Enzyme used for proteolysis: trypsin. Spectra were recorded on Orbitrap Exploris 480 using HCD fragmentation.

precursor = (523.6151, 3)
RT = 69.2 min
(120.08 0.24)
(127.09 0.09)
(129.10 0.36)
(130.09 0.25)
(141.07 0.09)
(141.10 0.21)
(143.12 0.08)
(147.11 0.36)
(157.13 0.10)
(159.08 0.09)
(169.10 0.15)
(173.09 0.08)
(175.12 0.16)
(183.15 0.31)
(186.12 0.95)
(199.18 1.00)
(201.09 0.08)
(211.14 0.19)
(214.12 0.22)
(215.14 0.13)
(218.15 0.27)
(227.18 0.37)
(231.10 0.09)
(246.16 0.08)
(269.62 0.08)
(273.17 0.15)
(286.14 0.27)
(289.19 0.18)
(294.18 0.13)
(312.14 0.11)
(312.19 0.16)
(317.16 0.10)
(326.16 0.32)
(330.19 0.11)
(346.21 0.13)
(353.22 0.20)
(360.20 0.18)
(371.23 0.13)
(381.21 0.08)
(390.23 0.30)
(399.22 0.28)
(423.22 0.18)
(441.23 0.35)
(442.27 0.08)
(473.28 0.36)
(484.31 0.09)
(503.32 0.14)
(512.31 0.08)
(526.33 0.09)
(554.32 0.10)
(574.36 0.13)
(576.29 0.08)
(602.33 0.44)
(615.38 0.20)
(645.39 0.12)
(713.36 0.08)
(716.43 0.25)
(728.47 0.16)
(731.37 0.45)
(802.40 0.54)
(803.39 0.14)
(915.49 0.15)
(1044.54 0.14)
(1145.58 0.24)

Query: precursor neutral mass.
1567.823 Da. Working: subtract the proton mass 1.00728 from the m/z, then multiply by 3.

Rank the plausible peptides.
NVPLTEIAEELNAR
Reliability: 0.99

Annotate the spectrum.
y1 175.12 | y2 246.16 | y3 360.20 | y4 473.28 | y5 602.33 | y6 731.37 | y7 802.40 | y8 915.49 | y9 1044.54 | y10 1145.58 | b2 214.12 | y6-H2O 713.36 | a2 186.12 | internal PLT-H2O 294.18 | internal PLT 312.19 | internal PLTE 441.23 | internal PLTEI 554.32